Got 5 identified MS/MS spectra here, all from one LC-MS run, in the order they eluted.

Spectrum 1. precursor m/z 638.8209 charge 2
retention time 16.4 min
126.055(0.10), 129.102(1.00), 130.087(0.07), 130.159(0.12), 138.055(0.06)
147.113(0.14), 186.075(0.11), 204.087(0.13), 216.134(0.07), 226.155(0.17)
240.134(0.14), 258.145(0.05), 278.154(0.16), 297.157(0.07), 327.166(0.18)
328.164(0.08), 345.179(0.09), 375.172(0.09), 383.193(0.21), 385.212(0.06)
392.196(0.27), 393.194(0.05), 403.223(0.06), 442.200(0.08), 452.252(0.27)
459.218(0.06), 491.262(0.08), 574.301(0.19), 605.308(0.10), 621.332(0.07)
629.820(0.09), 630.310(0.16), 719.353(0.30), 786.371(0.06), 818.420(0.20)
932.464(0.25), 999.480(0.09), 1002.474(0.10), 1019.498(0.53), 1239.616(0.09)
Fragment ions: y1 +K (147.113) | y2 +M (278.154) | y3 +N (392.196) | y4 +V (491.262) | y5 +N (605.308) | y6 +N (719.353) | y7 +V (818.420) | y8 +N (932.464) | y9 +S (1019.498) | y10(2+) +K (574.301) | b2 +(+42.01)-SK (258.145) | b3 +S (345.179) | b4 +N (459.218) | b7 +VNN (786.371) | b9 +VN (999.480) | y1-H2O (129.102) | y1-NH3 (130.087) | y3-NH3 (375.172) | y9-NH3 (1002.474) | b2-H2O (240.134) | b3-H2O (327.166) | b4-NH3 (442.200) | precursor-H2O(2+) (629.820) | precursor-NH3(2+) (630.310) | internal KS (216.134) | internal NVN (328.164)
Possible peptides:
1. (+42.01)-SKSNVNNVNMK [0.99]
Mass error: +2.4 ppm
Matched intensity: 75%
Bond coverage: 10 of 10
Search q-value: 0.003
Taxon: Diaphorina citri
Residues the ladder does not order: none

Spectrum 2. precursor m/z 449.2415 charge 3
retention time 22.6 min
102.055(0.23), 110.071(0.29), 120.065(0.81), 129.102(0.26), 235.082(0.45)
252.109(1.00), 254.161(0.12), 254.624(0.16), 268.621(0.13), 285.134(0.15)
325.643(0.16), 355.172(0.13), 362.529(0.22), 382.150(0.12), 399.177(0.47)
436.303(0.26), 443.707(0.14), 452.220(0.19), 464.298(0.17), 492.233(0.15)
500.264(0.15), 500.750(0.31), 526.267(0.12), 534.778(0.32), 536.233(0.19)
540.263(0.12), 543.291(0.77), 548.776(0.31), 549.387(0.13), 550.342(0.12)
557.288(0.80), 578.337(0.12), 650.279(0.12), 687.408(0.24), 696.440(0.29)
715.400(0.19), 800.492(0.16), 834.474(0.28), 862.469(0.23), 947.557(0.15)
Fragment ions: y1 +T (120.065) | y6 (696.440) | b2 +NH (252.109) | b3 +F (399.177) | b4 +H (536.233) | b4(2+) (268.621) | b5 +N (650.279) | b5(2+) (325.643) | b7(2+) +PR (452.220) | b8(2+) +P (500.750) | b9(2+) +I (557.288) | y1-H2O (102.055) | b2-NH3 (235.082) | b3-NH3 (382.150) | b7-NH3(2+) (443.707) | b8-NH3(2+) (492.233) | b9-NH3(2+) (548.776) | internal PR (254.161) | internal HF (285.134) | internal PRPI (464.298) | immonium H (110.071)
Possible peptides:
1. NHFHNPRPIIT [0.99]
Mass error: -1.8 ppm
Matched intensity: 61%
Bond coverage: 8 of 10
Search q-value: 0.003
Taxon: Diaphorina citri
Residues the ladder does not order: N1-H2, P6-R7

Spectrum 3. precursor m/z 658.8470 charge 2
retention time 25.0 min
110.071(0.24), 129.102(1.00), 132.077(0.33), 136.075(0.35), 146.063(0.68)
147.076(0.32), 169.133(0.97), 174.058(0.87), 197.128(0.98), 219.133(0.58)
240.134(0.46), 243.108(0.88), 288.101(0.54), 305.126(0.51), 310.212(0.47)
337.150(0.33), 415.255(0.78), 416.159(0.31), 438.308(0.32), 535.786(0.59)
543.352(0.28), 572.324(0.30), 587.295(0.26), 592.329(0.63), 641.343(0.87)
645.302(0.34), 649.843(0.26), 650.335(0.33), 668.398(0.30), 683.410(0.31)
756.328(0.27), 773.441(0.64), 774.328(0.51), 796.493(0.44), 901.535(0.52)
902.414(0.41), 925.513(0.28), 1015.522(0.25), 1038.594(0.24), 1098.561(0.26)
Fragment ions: y2 +LS (219.133) | y4 +PV (415.255) | y5 +K (543.352) | y7 +TE (773.441) | y8 +K (901.535) | y10(2+) +NQ (572.324) | b1 +(+42.01)-M (174.058) | b2 +N (288.101) | b3 +Q (416.159) | b5 +KT (645.302) | b9 (1098.561) | b6-H2O (756.328) | a1 (146.063) | precursor-H2O(2+) (649.843) | precursor-NH3(2+) (650.335) | internal PVL (310.212) | internal KPVL (438.308)
Possible peptides:
1. (+42.01)-MNQKTEKPVLS [0.99]
Mass error: -0.9 ppm
Matched intensity: 40%
Bond coverage: 8 of 10
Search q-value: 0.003
Taxon: Diaphorina citri
Residues the ladder does not order: P8-V9, L10-S11

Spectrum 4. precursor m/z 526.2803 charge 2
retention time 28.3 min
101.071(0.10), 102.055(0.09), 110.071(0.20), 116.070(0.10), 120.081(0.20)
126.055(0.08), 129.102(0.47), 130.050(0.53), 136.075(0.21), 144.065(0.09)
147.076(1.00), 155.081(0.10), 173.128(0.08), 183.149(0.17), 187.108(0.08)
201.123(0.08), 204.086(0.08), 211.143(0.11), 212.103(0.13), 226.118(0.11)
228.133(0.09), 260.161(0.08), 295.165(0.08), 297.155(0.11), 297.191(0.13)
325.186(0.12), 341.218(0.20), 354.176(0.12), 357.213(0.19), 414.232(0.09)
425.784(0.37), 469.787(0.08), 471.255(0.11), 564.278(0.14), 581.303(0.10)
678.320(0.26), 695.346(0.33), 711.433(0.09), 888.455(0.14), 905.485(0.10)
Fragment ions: y1 +Q (147.076) | y2 +L (260.161) | y3 +P (357.213) | y4 +G (414.232) | y5 +G (471.255) | b2 +GP (155.081) | b3 +A (226.118) | b4 +Q (354.176) | b6 +NL (581.303) | b8 +GG (695.346) | b10 +PL (905.485) | y1-NH3 (130.050) | b6-NH3 (564.278) | b8-NH3 (678.320) | b10-NH3 (888.455) | internal PL-CO (183.149) | internal PL (211.143) | internal GGP (212.103) | internal NL (228.133) | internal PAQ (297.155) | internal LGGP (325.186) | immonium Q (101.071)
Possible peptides:
1. GPAQNLGGPLQ [0.99]
Mass error: +0.2 ppm
Matched intensity: 61%
Bond coverage: 8 of 10
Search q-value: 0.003
Taxon: Diaphorina citri
Residues the ladder does not order: G1-P2, N5-L6

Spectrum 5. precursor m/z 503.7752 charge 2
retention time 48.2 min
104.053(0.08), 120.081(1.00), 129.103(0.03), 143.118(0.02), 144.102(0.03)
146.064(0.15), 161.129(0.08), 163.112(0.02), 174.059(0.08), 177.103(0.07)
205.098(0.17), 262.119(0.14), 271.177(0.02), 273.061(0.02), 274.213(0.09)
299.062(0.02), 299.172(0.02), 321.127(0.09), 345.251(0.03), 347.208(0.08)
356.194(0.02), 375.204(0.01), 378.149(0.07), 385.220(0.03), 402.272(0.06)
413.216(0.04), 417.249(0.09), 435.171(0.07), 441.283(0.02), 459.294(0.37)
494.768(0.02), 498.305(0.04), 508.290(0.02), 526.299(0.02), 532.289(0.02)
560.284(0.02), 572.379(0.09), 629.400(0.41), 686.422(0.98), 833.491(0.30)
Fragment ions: y4 (402.272) | y5 +G (459.294) | y6 +I (572.379) | y7 +G (629.400) | y8 +G (686.422) | y9 +F (833.491) | y9(2+) (417.249) | b1 +(+42.01)-M (174.059) | b2 +F (321.127) | b3 +G (378.149) | b4 +G (435.171) | y1-H2O (129.103) | a1 (146.064) | precursor-H2O(2+) (494.768) | internal FG-CO (177.103) | internal FG (205.098) | internal FGG (262.119) | internal GIGA (299.172) | internal FGGI (375.204) | immonium M (104.053) | immonium F (120.081)
Possible peptides:
1. (+42.01)-MFGGIGAALK [0.98]
Mass error: +4.1 ppm
Matched intensity: 87%
Bond coverage: 6 of 9
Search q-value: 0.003
Taxon: Diaphorina citri
Residues the ladder does not order: A7-K10

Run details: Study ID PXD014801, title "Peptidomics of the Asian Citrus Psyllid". Sample origin: Diaphorina citri. The peptides went into the measurement without being digested by a protease. The experiment used Orbitrap Fusion Lumos as its mass spectrometer.